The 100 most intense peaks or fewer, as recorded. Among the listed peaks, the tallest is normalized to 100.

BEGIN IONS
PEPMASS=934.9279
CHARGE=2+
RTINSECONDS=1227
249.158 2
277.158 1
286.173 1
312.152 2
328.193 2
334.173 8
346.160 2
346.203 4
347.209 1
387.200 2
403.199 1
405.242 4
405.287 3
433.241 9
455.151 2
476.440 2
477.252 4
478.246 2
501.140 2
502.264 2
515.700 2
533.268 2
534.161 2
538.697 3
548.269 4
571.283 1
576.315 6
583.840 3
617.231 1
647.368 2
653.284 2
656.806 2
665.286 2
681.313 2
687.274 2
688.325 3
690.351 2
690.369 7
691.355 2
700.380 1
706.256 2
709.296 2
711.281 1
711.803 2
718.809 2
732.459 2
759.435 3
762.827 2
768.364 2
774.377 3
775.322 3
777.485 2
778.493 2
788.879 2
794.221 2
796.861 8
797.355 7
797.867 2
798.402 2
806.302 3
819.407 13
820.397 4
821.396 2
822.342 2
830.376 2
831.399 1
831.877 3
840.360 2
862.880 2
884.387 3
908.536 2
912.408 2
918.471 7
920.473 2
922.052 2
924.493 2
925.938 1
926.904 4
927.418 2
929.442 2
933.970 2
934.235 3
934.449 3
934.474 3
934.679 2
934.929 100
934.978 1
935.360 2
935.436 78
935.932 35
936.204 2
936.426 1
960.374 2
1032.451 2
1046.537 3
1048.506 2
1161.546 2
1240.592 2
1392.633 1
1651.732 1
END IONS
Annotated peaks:
346.203: y3 +QAK
477.252: y4 +M
576.315: y5 +V
690.369: y6 +N
819.407: y7 +E
918.471: y8 +V
1046.537: y9 +Q
1161.546: y10 +N(+0.98)
718.809: y12 2+ +DC(+57.02)
796.861: y14 2+ +GV
277.158: b2 +LY
334.173: b3 +G
433.241: b4 +V
548.269: b5 +D
1392.633: b12
1651.732: b14 +MQ
806.302: b7-NH3
1032.451: b9-H2O
249.158: a2
925.938: p-H2O 2+
934.929: p 2+
347.209: y3 isotope
935.436: p 2+ isotope
935.932: p 2+ 2nd isotope
936.426: p 2+ 3rd isotope
Putative peptide: LYGVDC(+57.02)N(+0.98)QVENVMQAK, fair or LYGVDC(+57.02)NQ(+0.98)VENVMQAK, speculative
Too few site-determining ions to place the modification firmly.
Protein match: Family 17 glucosidase (DAPK24_045580, A0AAV5R9C2)
Protein positions: 149-164
Organism: Pichia kluyveri

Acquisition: Species listed for the study: Pichia kudriavzevii and Pichia kluyveri. The sample was digested using trypsin. Source instrument: timsTOF Pro.